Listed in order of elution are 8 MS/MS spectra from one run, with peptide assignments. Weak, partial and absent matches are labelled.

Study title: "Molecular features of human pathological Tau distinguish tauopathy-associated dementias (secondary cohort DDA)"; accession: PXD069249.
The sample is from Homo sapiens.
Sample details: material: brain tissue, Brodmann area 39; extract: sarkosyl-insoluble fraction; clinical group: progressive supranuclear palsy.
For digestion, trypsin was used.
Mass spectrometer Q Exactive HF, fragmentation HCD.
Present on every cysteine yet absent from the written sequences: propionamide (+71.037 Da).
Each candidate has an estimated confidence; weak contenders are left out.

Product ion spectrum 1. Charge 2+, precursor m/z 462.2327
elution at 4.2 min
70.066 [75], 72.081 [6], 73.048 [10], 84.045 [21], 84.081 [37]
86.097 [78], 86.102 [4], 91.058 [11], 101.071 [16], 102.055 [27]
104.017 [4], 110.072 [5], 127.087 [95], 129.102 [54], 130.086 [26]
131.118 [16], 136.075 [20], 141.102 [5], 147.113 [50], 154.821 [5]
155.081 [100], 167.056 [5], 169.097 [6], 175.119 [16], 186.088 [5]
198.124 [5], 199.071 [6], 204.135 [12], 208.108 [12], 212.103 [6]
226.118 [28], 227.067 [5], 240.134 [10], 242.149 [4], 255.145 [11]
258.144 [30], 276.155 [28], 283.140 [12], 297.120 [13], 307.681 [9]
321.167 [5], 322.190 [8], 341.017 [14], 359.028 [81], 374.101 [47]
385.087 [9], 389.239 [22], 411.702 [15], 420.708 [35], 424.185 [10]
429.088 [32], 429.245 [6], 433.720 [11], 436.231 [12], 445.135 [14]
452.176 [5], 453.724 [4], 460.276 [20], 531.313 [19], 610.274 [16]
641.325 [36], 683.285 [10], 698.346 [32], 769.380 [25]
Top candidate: GPAGPS[Formyl]GPAGK [0.85]
PTMs: formylation on S6; Formula: C39H62N12O14; Intensity explained: 49%; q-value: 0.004; Source protein: Collagen alpha-2(I) chain (COL1A2, P08123); Species: Homo sapiens; Precursor neutral mass: 922.451 Da
Ion assignments: immonium P (70.066) | immonium K-NH3 (84.081) | a2 (127.087) | y1-H2O (129.102) | y1-NH3 (130.086) | internal PA-CO (141.102) | y1 (147.113) | b2 (155.081) | internal PA (169.097) | a3 (198.124) | y2 (204.135) | b3-H2O (208.108) | b3 (226.118) | a4 (255.145) | y3-NH3 (258.144) | b4 (283.140) | y7²⁺ (321.167) | y5 (429.245) | y10²⁺ (433.720) | parent-NH3²⁺ (453.724) | y7 (641.325) | y8 (698.346) | y9 (769.380)

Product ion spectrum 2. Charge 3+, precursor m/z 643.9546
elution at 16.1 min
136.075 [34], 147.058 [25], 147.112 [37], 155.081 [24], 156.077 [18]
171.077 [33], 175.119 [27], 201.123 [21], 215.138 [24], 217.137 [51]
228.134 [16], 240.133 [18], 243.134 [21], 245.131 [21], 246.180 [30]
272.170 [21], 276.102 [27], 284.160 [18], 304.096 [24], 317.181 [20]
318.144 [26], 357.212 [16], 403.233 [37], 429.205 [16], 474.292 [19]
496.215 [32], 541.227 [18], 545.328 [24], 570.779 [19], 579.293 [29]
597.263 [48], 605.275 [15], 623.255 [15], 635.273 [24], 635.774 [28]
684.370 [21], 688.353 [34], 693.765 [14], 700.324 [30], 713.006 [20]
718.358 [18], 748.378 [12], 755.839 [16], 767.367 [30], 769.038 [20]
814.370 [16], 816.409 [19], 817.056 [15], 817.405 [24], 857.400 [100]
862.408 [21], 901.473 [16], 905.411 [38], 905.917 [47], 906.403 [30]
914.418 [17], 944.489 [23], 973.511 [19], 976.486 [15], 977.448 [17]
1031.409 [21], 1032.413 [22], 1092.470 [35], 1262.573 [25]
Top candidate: CEVQHGIDDS[Formyl]SDAVEVK [0.40]; else CEVQHGIDDSS[Formyl]DAVEVK [0.40]
Too few site-determining ions to place the modification firmly.
Precursor neutral mass: 1928.842 Da
Ion assignments, taking the likeliest candidate: a1 (147.058) | y1 (147.112) | y2 (246.180) | a2 (276.102) | b2 (304.096) | y3-H2O (357.212) | y4 (474.292) | y5 (545.328) | y13²⁺ (700.324) | y14-NH3²⁺ (755.839) | y8 (862.408) | y9 (977.448) | y10 (1092.470) | y12 (1262.573)

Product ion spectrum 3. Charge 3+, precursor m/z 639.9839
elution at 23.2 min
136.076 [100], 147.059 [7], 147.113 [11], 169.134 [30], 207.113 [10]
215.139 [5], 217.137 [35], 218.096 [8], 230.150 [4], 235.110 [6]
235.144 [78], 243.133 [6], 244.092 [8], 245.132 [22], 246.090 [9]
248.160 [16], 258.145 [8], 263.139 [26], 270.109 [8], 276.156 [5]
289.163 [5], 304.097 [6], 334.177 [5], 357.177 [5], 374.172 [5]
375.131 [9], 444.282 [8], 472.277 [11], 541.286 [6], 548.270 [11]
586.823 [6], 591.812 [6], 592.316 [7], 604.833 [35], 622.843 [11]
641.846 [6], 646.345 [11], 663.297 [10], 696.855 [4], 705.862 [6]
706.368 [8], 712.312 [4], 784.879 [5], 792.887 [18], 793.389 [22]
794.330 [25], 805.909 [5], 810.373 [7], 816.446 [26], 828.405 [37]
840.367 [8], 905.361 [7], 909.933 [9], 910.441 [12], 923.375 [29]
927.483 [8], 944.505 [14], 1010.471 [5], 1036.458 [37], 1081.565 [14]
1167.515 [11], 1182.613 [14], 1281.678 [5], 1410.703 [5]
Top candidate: VYACEVTHQGLSS[Formyl]PVTK [0.40]; else VYACEVTHQGLS[Formyl]SPVTK [0.40]; else VYACEVTHQGLSSPVT[Formyl]K [0.05]
Too few site-determining ions to place the modification firmly.
Precursor neutral mass: 1916.930 Da
Ion assignments, taking the likeliest candidate: immonium Y (136.076) | y1 (147.113) | internal AC-CO (218.096) | y2-H2O (230.150) | a2 (235.144) | b2-H2O (245.132) | internal AC (246.090) | y2 (248.160) | internal GLS (258.145) | b2 (263.139) | internal CE (304.097) | b3 (334.177) | internal ACE (375.131) | y4 (444.282) | y10²⁺ (541.286) | y11²⁺ (591.812) | y11²⁺+i (592.316) | y6 (646.345) | y13-H2O²⁺ (696.855) | y13²⁺ (705.862) | y13²⁺+i (706.368) | y14²⁺ (792.887) | y14²⁺+i (793.389) | y8 (816.446) | y15²⁺ (828.405) | y16²⁺ (909.933) | y16²⁺+i (910.441) | y9-NH3 (927.483) | y9 (944.505) | y10 (1081.565) | y11 (1182.613) | y12 (1281.678)

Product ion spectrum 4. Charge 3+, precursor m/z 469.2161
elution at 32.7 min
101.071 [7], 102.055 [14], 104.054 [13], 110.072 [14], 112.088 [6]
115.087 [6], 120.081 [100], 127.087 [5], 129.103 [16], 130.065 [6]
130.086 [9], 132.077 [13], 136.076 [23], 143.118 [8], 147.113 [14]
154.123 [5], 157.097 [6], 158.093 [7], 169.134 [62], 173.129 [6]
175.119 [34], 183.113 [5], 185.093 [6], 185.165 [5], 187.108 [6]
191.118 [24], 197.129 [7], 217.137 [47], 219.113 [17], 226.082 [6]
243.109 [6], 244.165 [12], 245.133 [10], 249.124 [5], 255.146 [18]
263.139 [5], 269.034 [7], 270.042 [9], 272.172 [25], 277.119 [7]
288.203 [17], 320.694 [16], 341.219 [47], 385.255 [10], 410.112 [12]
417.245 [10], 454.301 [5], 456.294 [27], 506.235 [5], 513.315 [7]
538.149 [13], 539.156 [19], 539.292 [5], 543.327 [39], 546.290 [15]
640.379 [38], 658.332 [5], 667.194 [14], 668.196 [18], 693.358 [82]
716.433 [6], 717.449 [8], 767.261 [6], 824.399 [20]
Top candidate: NQLEEVPSALPR plus an iron(III) ion in place of three protons (+52.911 Da), site not determined [0.90]
Source protein: Prolargin (PRELP, P51888); Species: Homo sapiens; Precursor neutral mass: 1404.626 Da
Ion assignments: immonium Q (101.071) | immonium E (102.055) | immonium R-NH3 (112.088) | y1-NH3 (158.093) | y1 (175.119) | b2-NH3 (226.082) | b2 (243.109) | y2-NH3 (255.146) | y2 (272.172) | y6²⁺ (320.694) | y3 (385.255) | y4 (456.294) | b4 (538.149) | y5 (543.327) | y6 (640.379) | b5 (667.194)

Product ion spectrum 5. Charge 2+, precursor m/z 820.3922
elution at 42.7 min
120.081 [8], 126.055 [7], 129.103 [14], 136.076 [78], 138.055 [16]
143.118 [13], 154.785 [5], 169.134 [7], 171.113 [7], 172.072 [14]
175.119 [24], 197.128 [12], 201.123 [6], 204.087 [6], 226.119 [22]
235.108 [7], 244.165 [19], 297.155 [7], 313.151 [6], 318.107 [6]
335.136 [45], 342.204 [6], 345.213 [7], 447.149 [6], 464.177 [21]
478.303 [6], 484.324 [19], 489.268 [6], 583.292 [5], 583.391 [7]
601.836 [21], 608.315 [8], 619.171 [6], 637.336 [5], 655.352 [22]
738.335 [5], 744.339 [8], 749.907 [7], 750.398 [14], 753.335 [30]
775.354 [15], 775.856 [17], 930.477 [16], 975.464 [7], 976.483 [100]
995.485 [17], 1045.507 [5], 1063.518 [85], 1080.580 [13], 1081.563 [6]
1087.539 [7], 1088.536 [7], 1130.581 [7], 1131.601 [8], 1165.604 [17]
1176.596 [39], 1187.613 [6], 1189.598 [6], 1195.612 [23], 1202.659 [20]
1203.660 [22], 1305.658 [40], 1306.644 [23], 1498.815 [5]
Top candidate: NGYELSPT[Formyl]AAANFTR [0.85]
PTMs: formylation on T8; Formula: C71H106N20O25; Intensity explained: 48%; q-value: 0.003; Source protein: Proteasome subunit beta type-2 (PSMB2, P49721); Species: Homo sapiens; Precursor neutral mass: 1638.770 Da
Ion assignments: immonium F (120.081) | immonium Y (136.076) | b2 (172.072) | y1 (175.119) | internal LS (201.123) | b3-NH3 (318.107) | b3 (335.136) | b4-NH3 (447.149) | b4 (464.177) | y5 (608.315) | y7 (750.398) | y9 (976.483) | y10-H2O (1045.507) | y10 (1063.518) | y11 (1176.596) | y12 (1305.658)

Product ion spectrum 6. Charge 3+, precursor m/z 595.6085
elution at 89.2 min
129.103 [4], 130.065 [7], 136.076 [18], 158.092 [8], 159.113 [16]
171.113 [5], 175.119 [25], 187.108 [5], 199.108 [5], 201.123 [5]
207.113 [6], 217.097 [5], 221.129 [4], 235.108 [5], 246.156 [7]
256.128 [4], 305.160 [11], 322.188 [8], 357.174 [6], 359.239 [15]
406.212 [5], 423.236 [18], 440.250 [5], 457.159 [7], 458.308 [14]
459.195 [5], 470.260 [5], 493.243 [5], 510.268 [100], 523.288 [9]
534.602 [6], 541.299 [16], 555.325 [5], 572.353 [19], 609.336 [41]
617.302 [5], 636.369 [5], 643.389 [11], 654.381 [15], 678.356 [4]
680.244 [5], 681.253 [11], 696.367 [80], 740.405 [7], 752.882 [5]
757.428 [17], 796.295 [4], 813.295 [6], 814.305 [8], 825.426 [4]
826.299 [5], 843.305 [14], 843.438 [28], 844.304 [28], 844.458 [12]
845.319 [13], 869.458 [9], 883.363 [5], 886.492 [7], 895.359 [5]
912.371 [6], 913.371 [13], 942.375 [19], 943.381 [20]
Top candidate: ISLSPEYVFSVSTFR with an iron(III) ion in place of three protons (+52.911 Da) (unlocalised) [0.90]
Source protein: Collagen alpha-3(VI) chain (COL6A3, P12111); Species: Homo sapiens; Precursor neutral mass: 1783.804 Da
Ion assignments: immonium Y (136.076) | y1-NH3 (158.092) | internal SV-CO (159.113) | y1 (175.119) | internal SV (187.108) | b2 (201.123) | internal FS-CO (207.113) | internal FS-H2O (217.097) | internal FS (235.108) | y2-NH3 (305.160) | y2 (322.188) | y3-NH3 (406.212) | y3 (423.236) | y4-NH3 (493.243) | y4 (510.268) | y5 (609.336) | y6-H2O (678.356) | b6 (680.244) | y6 (696.367) | y7-H2O (825.426) | b7 (843.305) | y7 (843.438) | b8 (942.375) | b8+i (943.381)

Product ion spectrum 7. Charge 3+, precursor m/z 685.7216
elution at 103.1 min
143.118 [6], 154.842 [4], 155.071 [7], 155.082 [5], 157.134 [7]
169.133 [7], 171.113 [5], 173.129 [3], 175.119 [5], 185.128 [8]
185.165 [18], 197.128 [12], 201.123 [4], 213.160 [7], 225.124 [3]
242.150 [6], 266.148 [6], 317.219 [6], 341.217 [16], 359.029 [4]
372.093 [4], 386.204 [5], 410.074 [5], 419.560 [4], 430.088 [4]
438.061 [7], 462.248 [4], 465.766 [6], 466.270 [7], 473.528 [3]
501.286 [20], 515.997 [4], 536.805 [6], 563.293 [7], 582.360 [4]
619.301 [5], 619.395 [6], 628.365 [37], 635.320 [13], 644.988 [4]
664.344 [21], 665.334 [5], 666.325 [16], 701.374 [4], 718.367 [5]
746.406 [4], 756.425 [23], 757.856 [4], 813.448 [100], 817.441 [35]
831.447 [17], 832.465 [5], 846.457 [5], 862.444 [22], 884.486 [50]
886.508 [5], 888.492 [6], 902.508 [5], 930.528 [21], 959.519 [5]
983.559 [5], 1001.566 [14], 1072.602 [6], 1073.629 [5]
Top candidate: LVQIEYALAAVAGGAPS[Formyl]VGIK [0.85]
PTMs: formylation on S17; Formula: C94H155N23O28; Intensity explained: 55%; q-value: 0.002; Source protein: Proteasome subunit alpha type-2 (PSMA2, P25787); Species: Homo sapiens; Precursor neutral mass: 2054.143 Da
Ion assignments: internal AV-CO (143.118) | internal AL-CO (157.134) | internal AV (171.113) | internal AL (185.128) | a2 (185.165) | b2 (213.160) | internal QI (242.150) | y3 (317.219) | b3 (341.217) | y6 (628.365) | b6 (746.406) | y8 (756.425) | y9 (813.448) | b7 (817.441) | y10 (884.486) | b8 (930.528) | y11 (983.559) | b9 (1001.566) | b10 (1072.602)

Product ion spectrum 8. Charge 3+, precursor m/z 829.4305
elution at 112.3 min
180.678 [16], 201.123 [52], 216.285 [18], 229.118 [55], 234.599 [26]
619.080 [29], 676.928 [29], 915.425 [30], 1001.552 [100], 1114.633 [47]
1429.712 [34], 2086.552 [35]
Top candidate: ISSLVRRAALTHNDNHFNYEK with an M+1 precursor [0.60]
Precursor neutral mass: 2485.270 Da (M+1 peak)
Ion assignments: b2 (201.123) | y15²⁺ (915.425)